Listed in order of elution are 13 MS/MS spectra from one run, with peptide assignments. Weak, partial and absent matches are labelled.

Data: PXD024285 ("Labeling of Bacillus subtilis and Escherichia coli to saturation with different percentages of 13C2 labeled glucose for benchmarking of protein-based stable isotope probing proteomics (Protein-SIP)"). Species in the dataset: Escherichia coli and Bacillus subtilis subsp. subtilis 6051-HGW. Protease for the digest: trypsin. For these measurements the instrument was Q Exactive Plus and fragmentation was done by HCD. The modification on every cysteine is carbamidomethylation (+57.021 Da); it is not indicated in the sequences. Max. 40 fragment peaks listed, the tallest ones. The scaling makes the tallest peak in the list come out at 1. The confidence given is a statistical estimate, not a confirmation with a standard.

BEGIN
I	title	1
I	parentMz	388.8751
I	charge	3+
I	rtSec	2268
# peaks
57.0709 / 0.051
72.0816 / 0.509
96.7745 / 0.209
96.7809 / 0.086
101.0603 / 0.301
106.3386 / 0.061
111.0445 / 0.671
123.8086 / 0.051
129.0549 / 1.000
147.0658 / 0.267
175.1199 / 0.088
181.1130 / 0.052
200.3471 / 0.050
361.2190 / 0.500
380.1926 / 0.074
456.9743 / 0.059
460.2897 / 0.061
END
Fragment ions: 72.08: imm V, 175.12: y1, 181.11: y3 2+, 361.22: y3, 460.29: y4
Sequences that fit: {"FRGENTVVSR": "90%"}
Calculated mass: 1163.6047 Da

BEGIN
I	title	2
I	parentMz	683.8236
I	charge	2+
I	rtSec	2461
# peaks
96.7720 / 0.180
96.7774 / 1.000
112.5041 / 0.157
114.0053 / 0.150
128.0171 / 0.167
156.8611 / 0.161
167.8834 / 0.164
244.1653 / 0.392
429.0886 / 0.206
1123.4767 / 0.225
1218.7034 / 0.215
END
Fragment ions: 244.17: y2, 1123.48: b11
Sequences that fit: {"ASNHGEPIAMDPK": "60%"}

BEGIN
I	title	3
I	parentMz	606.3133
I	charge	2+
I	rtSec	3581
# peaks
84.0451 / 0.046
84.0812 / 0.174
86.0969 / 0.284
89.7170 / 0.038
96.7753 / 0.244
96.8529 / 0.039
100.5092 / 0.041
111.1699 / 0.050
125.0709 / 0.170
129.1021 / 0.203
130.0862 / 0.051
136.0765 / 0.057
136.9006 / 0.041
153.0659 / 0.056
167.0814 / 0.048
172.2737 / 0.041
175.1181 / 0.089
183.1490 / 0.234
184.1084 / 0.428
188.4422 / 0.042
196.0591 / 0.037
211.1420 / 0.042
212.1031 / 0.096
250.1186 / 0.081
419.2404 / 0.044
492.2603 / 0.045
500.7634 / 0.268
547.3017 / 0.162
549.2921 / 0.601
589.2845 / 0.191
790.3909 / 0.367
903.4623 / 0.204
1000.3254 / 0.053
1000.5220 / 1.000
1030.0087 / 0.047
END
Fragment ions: 84.05: imm E-H2O, 86.10: imm L/I, 175.12: y1, 183.15: internal-PI-CO, 184.11: a2, 211.14: internal-PI, 212.10: b2, 419.24: y3, 500.76: y8 2+, 547.30: y4, 549.29: y9 2+, 790.39: y6, 903.46: y7, 1000.52: y8
Sequences that fit: {"NPPINEQMLR": "99%"}
Calculated mass: 1210.6128 Da

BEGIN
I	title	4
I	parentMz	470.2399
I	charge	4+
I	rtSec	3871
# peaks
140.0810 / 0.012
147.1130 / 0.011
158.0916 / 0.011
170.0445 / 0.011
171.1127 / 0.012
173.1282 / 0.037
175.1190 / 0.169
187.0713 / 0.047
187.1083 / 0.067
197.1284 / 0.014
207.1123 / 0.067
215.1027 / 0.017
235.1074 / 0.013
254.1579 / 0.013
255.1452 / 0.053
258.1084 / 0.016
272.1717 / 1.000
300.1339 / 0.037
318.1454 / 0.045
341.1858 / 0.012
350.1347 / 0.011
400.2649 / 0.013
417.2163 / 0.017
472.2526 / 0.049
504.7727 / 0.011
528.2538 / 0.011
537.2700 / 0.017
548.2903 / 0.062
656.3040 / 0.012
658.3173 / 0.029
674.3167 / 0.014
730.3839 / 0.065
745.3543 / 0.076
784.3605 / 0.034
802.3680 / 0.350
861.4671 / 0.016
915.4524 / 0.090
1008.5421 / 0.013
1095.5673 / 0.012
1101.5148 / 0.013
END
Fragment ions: 158.09: y1-NH3, 171.11: internal-VA, 175.12: y1, 187.07: internal-GE, 207.11: a2, 235.11: b2, 255.15: y2-NH3, 258.11: internal-AGE, 272.17: y2, 318.15: b3-H2O, 417.22: b4-H2O, 472.25: internal-DTVR, 537.27: y10 2+, 674.32: b7-H2O
Sequences that fit: {"FSTVAGELGSADTVRDPR": "60%"}

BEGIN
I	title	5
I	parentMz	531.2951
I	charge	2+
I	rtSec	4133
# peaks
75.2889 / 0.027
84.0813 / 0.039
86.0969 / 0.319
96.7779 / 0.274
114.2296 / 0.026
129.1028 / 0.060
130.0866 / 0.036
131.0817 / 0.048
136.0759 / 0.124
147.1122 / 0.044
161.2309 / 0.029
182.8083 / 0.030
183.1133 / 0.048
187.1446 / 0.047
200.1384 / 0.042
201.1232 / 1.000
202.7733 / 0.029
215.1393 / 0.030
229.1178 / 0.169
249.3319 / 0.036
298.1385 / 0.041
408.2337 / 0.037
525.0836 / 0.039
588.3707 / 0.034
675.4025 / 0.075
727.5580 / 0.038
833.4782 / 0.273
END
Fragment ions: 84.08: imm K-NH3, 86.10: imm L/I, 129.10: y1-H2O, 130.09: y1-NH3, 147.11: y1, 201.12: a2, 229.12: b2, 298.14: b3-H2O, 408.23: y8-H2O 2+, 588.37: y5, 675.40: y6, 833.48: y8
Sequences that fit: {"DLSASTNILK": "90%"}
Calculated mass: 1060.5764 Da

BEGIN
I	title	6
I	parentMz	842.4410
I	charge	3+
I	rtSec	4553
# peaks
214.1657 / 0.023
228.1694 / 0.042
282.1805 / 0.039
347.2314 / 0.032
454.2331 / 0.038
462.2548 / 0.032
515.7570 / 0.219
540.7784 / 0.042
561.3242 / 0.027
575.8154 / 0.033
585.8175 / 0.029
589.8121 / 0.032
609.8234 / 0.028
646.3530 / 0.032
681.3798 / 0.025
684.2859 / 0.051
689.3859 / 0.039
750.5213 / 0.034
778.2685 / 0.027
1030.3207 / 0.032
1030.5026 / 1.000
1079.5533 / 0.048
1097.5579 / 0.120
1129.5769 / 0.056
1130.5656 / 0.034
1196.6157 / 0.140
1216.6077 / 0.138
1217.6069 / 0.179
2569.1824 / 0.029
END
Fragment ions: 228.17: b2, 347.23: y3, 454.23: internal-PNEL, 462.25: y4, 515.76: y9 2+, 540.78: b11-NH3 2+, 561.32: y5, 589.81: b12-H2O 2+, 646.35: b13-H2O 2+, 684.29: internal-PEDQVD, 689.39: y6, 1030.50: y9, 1079.55: b11-H2O, 1097.56: b11, 1129.58: y10, 1196.62: b12, 1216.61: y11, 1217.61: y11 M+1
Sequences that fit: {"KVPNELSNGGTVISVPEDQVDSLK": "90%"}
Calculated mass: 2524.3021 Da

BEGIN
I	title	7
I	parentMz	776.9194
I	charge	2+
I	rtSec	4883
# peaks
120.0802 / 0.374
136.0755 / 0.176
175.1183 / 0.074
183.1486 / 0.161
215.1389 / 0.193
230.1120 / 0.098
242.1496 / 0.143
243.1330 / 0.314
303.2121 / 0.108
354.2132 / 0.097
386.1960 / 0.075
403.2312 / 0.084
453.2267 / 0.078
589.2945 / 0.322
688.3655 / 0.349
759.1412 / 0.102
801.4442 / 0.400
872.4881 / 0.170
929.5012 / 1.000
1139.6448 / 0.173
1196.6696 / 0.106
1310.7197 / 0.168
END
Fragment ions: 215.14: a2, 242.15: internal-IGA, 243.13: b2, 403.23: y4, 589.29: y6, 688.37: y7, 801.44: y8, 872.49: y9, 929.50: y10, 1139.64: y12, 1196.67: y13, 1310.72: y15
Sequences that fit: {"IEGGGPIGAIVADANAK": "99%"}
Calculated mass: 1551.8257 Da

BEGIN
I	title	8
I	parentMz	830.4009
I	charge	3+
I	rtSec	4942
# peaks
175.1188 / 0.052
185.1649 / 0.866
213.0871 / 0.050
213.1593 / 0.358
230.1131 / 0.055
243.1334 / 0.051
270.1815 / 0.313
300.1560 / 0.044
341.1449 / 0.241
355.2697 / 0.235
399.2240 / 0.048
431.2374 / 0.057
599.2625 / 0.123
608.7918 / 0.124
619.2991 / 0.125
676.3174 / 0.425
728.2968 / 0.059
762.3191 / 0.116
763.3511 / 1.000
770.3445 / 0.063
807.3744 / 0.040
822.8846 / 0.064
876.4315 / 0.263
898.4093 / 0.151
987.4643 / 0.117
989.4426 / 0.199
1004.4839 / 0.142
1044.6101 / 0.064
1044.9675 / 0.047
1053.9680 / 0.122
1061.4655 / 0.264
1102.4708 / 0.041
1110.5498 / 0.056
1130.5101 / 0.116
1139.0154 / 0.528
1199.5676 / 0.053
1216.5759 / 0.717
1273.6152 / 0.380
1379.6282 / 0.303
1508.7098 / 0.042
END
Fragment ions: 175.12: y1, 185.16: a2, 213.09: internal-PD, 213.16: b2, 243.13: internal-LE, 270.18: b3, 300.16: internal-GLE, 341.14: internal-PDQ, 399.22: internal-VGLE, 431.24: y3, 608.79: y11 2+, 619.30: y5, 676.32: y6, 763.35: y7, 807.37: b14 2+, 822.88: y14 2+, 876.43: y8, 987.46: y9-NH3, 989.44: y17 2+, 1004.48: y9, 1044.97: y18-H2O 2+, 1053.97: y18 2+, 1110.55: b10, 1130.51: y20-NH3 2+, 1139.02: y20 2+, 1199.57: y11-NH3, 1216.58: y11, 1273.62: b11, 1379.63: y12
Sequences that fit: {"LVGLEGFEHQYPDQLSGGMQQR": "99%"}
Calculated mass: 2488.1805 Da

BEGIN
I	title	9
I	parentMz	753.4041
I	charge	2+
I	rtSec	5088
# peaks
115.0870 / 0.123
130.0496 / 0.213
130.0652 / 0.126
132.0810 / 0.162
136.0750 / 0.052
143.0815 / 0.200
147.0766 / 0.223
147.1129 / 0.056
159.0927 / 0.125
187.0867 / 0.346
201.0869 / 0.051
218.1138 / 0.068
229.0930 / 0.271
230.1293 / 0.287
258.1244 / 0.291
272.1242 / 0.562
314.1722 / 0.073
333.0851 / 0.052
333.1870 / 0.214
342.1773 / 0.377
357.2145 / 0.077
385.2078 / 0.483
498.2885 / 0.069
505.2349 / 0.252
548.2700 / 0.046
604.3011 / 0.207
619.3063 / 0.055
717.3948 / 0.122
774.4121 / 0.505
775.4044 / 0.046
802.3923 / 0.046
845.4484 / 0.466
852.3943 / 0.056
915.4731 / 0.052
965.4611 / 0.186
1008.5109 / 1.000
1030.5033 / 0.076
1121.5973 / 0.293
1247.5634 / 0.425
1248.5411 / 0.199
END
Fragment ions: 115.09: a2, 136.08: imm Y, 143.08: b2, 201.09: internal-AE, 272.12: b3, 314.17: internal-AEL, 333.19: y3, 357.21: a4, 385.21: b4, 498.29: b5, 505.23: y5, 604.30: y6, 717.39: y7, 774.41: y8, 845.45: y9, 1008.51: y10, 1121.60: y11
Sequences that fit: {"AAELIYAGIVGDTGR": "99%"}
Calculated mass: 1504.7886 Da

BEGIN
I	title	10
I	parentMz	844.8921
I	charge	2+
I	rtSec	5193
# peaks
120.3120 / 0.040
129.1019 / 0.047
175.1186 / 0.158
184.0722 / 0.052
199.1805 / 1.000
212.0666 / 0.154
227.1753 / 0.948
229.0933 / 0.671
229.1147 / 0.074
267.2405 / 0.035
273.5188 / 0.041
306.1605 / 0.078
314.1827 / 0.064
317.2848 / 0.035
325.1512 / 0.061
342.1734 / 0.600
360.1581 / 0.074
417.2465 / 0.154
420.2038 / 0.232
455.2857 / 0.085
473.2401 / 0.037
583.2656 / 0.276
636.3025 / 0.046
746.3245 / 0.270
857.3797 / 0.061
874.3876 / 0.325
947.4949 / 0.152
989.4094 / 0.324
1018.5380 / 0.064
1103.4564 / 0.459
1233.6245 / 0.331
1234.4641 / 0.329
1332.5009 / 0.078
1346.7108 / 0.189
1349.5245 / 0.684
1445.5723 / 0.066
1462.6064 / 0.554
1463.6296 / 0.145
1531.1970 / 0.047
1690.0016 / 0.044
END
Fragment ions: 175.12: y1, 199.18: a2, 227.18: b2, 306.16: y2, 360.16: internal-LDM, 420.20: y3, 455.29: b4, 473.24: internal-LLDM, 583.27: y4, 746.32: y5, 874.39: y6, 989.41: y7, 1103.46: y8, 1332.50: y10-NH3, 1349.52: y10, 1445.57: y11-NH3, 1462.61: y11
Sequences that fit: {"ILLDMNDQYYNMR": "99%"}
Calculated mass: 1687.7698 Da

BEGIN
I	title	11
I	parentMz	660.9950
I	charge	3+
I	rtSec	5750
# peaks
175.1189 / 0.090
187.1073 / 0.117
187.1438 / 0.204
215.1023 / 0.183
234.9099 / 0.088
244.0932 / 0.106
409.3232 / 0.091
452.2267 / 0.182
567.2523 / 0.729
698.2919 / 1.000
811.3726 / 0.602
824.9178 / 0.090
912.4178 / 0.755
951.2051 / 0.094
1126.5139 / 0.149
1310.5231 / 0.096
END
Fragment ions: 175.12: y1, 187.11: internal-SV, 215.10: internal-VD, 244.09: internal-NE, 452.23: y3, 567.25: y4, 698.29: y5, 811.37: y6, 912.42: y7, 1126.51: y9
Sequences that fit: {"VNENSVIVDVTIMDNYR": "90%"}
Calculated mass: 1979.9622 Da

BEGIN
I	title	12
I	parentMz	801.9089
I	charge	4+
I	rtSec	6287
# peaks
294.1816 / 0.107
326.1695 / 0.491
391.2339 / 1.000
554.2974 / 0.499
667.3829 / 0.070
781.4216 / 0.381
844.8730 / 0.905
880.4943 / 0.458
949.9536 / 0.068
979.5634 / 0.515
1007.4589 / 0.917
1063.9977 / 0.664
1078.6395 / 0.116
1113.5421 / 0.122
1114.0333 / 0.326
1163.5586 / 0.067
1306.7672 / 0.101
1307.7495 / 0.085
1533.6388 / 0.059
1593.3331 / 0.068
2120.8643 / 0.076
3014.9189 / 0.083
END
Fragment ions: 294.18: y2, 326.17: internal-PID, 391.23: y3, 554.30: y4, 667.38: y5, 781.42: y6, 844.87: b15 2+, 880.49: y7, 949.95: b17 2+, 979.56: y8, 1007.46: b18 2+, 1064.00: b19 2+, 1078.64: y9, 1113.54: b20 2+
Sequences that fit: {"GNEEHMAQINEHGIQPIDLVVVNLYPFK": "90%"}
Calculated mass: 3203.6074 Da

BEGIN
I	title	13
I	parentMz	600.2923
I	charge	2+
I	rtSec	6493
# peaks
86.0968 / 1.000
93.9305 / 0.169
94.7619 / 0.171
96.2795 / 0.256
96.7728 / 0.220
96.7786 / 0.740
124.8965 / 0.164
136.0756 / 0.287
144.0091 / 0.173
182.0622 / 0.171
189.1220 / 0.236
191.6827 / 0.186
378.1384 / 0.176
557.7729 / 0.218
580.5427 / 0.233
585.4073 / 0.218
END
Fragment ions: 86.10: imm L/I, 136.08: imm Y, 189.12: y2
Sequences that fit: {"QVWM(+15.99)LSSYLG": "60%"}